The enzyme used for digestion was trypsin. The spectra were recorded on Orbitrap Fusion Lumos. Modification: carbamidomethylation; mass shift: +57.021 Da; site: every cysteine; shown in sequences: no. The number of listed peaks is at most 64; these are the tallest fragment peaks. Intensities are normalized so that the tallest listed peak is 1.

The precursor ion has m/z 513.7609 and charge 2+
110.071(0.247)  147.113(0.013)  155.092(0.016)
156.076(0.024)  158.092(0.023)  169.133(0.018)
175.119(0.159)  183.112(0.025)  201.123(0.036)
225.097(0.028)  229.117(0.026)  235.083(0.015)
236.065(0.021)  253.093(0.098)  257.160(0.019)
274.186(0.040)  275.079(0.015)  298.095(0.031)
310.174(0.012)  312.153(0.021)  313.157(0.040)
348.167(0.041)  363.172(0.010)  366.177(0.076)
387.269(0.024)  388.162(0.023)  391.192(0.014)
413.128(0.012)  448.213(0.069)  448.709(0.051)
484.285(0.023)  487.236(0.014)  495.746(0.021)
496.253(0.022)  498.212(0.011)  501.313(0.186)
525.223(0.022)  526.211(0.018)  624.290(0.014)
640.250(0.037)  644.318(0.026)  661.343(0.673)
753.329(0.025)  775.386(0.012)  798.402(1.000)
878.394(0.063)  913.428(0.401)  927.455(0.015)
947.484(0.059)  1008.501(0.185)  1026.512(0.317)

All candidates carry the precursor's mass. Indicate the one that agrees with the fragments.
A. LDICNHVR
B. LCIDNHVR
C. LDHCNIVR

Chosen: C (LDHCNIVR).

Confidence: 0.99
Peak identities: 175.119 = y1 +R, 274.186 = y2 +V, 387.269 = y3 +I, 501.313 = y4 +N, 661.343 = y5 +C, 798.402 = y6 +H, 913.428 = y7 +D, 229.117 = b2 +LD, 366.177 = b3 +H, 526.211 = b4 +C, 640.250 = b5 +N, 753.329 = b6 +I, 158.092 = y1-NH3, 257.160 = y2-NH3, 484.285 = y4-NH3, 644.318 = y5-NH3, 391.192 = y6-NH3++, 448.213 = y7-H2O++, 448.709 = y7-NH3++, 348.167 = b3-H2O, 201.123 = a2, 498.212 = a4, 1026.512 = prec, 225.097 = internal DH-CO, 253.093 = internal DH, 275.079 = internal CN, 298.095 = internal HC, 388.162 = internal CNI, 487.236 = internal CNIV, 525.223 = internal HCNI, 110.071 = Imm-H